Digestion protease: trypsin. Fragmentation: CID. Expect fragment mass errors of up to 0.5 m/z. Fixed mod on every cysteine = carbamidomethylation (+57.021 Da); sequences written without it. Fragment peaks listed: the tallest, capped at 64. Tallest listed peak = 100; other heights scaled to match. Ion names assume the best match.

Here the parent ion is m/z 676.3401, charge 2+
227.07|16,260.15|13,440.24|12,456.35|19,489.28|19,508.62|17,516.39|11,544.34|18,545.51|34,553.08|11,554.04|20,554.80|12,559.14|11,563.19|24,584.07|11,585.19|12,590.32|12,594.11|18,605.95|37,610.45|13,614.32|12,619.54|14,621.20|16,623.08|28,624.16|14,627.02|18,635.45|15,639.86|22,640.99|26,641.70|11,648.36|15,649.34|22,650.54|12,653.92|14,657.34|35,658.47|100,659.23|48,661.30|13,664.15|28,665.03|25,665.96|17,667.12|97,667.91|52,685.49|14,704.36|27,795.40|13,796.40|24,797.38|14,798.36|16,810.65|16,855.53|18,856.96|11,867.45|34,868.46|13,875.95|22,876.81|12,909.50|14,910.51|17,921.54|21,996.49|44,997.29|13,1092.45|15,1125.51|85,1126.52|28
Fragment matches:
- precursor-H2O++, 667.12
- y(10)+, 1125.51
- y(9)+, 996.49
- y(8)+, 867.45
- y(10)+ iso1, 1126.52
- y(7)+, 704.36
- y(5)+, 489.28
- b(2)+, 227.07
- b(10)+, 1092.45
- b(5)+, 648.36
- y(2)+, 260.15
- y(9)+ iso1, 997.29
- y(8)+ iso1, 868.46
- y(6)+, 590.32
Rank 1: LLEEYNTGGDLK
Probability: 0.99
Alternative assignments: none
Mods: none
Error: -0.8 ppm
Cleavages seen: 7 of 11
Neutral mass: 1350.666 Da
Order not shown by the fragments: G8-D10, L11-K12